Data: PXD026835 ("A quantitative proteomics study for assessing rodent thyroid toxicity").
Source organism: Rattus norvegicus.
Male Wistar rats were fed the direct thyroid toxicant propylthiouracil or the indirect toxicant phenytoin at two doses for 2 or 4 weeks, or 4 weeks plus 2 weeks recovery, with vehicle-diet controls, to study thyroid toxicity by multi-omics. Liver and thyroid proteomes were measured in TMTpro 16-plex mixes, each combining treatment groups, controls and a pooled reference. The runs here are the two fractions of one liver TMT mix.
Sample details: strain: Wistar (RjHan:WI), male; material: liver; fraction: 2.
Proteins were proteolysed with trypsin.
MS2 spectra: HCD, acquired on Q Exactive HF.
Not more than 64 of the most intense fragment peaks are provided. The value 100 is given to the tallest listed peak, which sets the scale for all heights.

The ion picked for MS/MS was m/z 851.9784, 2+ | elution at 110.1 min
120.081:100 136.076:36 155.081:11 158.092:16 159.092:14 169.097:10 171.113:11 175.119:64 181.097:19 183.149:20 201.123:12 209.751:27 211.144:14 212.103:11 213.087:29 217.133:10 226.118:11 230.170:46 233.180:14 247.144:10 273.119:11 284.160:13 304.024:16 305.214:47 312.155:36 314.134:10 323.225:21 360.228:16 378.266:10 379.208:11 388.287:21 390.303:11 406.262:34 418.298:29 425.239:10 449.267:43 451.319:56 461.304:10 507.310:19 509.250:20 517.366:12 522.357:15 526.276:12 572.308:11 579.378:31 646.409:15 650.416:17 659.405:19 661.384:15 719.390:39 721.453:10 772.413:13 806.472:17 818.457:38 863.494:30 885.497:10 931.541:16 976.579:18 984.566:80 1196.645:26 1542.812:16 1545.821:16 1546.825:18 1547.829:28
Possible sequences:
1. (tmtpro)-TTPDVIFVFGFR - 0.99
Modified residues: a TMTpro tag on the N-terminus
Precursor error: +0.4 ppm
Intensity explained: 44%
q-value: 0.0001
Observed mass: 1701.942 Da
Fragment assignments:
175.119,y1
379.208,y3
526.276,y4
772.413,y6
885.497,y7
984.566,y8
1196.645,y10
406.262,b1
507.310,b2
719.390,b4
818.457,b5
931.541,b6
158.092,y1-NH3
509.250,y4-NH3
378.266,a1
312.155,internal PDV
314.134,internal TPD
360.228,internal VIF
425.239,internal PDVI
572.308,internal PDVIF
120.081,imm(F)
305.214,cleaved tag